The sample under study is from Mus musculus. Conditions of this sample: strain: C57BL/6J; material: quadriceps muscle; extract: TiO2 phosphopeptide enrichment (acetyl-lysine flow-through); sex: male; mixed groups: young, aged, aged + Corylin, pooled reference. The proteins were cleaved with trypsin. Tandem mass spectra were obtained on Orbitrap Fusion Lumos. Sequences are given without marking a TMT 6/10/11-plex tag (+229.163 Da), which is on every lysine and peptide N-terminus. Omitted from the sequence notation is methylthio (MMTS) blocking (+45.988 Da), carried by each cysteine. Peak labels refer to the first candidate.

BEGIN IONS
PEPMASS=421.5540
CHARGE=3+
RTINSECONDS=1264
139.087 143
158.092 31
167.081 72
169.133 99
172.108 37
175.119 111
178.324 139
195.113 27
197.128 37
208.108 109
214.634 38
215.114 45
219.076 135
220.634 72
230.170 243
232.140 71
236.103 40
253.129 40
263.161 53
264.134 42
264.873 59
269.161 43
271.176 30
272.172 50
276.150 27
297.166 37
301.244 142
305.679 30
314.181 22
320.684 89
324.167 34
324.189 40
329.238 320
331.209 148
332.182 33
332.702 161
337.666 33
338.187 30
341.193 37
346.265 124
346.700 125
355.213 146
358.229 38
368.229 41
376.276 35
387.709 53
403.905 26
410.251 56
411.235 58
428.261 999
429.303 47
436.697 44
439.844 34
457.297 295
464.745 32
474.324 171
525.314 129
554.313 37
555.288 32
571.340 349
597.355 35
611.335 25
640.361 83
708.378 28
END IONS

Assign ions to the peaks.
158.092 = y1-NH3 | 169.133 = PV-CO internal | 175.119 = y1 | 195.113 = PP internal | 197.128 = PV internal | 214.634 = y4^2 | 215.114 = y2-NH3 | 230.170 = intact tag | 232.140 = y2 | 263.161 = y5^2 | 301.244 = a1 | 314.181 = y3-NH3 | 329.238 = b1 | 331.209 = y3 | 410.251 = y4-H2O | 411.235 = y4-NH3 | 428.261 = y4 | 429.303 = a2 | 457.297 = b2 | 525.314 = y5 | 554.313 = b3-NH3 | 571.340 = b3 | 640.361 = b4-H3PO4 | 708.378 = y7-H3PO4

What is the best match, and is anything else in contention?
VQNS[Phospho]PPVGR
Confidence: 0.99
Alternatives: nothing close